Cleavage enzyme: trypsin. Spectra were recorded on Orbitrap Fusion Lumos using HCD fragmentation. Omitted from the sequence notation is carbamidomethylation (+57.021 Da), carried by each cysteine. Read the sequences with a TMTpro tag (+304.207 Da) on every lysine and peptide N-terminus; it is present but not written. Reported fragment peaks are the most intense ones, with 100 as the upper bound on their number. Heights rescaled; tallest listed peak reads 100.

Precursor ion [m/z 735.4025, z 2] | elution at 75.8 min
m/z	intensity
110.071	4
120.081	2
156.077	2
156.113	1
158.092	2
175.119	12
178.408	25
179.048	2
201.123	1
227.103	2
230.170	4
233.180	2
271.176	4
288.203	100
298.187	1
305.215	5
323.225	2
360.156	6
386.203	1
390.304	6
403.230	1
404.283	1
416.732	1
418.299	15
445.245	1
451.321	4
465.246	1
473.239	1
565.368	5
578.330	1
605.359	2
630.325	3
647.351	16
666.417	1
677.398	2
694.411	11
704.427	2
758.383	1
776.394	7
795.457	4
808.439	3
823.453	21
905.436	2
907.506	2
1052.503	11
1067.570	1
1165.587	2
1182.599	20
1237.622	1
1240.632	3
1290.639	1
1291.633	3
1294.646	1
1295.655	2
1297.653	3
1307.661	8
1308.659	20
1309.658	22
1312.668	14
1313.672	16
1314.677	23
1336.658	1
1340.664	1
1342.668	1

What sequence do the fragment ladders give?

Neutral mass 1468.790 Da (precursor m/z 735.4025, 2+).

From the C-terminus, the y series, with water plus one proton (19.018) as its origin:
y1 175.119: +156.101 = R
y2 288.203: +113.084 = L/I
y3 403.230: +115.027 = D
y5 647.351: +244.121 = perhaps F + P, or L/I + M (order unknown)
y6 776.394: +129.043 = E
y7 905.436: +129.042 = E
y8 1052.503: +147.067 = F
MH+ exceeds the last y ion by 417.29, corresponding to L/I with the terminal +304.21

The b ions, taken from the N-terminus, build up from a proton (1.007):
b1 418.299: +417.292 = L/I with the terminal +304.21
b2 565.368: +147.069 = F
b3 694.411: +129.043 = E
b4 823.453: +129.042 = E
b6 1067.570: +244.117 = perhaps F + P, or L/I + M (order unknown)
b7 1182.599: +115.029 = D
Remainder from the last b ion to MH+ minus water: 269.19 = perhaps L/I + R (order unknown)

Result: LFEE[244.117]DLR, incomplete where a mass is shown. L = Leu or Ile.

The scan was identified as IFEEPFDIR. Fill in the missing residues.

Gap 244.117 -> PF (244.121)
The whole peptide comes to 1468.789 Da, against 1468.790 measured.

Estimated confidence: almost certain
Fragment assignments:
- imm F, 120.081
- y1-NH3, 158.092
- y1, 175.119
- internal EP, 227.103
- y2-NH3, 271.176
- y2, 288.203
- intact tag, 305.215
- internal PFD, 360.156
- y3-NH3, 386.203
- a1, 390.304
- y3, 403.230
- b1, 418.299
- internal PFDI, 473.239
- b2, 565.368
- y5-NH3, 630.325
- y5, 647.351
- a3, 666.417
- b3, 694.411
- y6-H2O, 758.383
- y6, 776.394
- a4, 795.457
- b4, 823.453
- y7, 905.436
- y8, 1052.503
- b6, 1067.570
- b7, 1182.599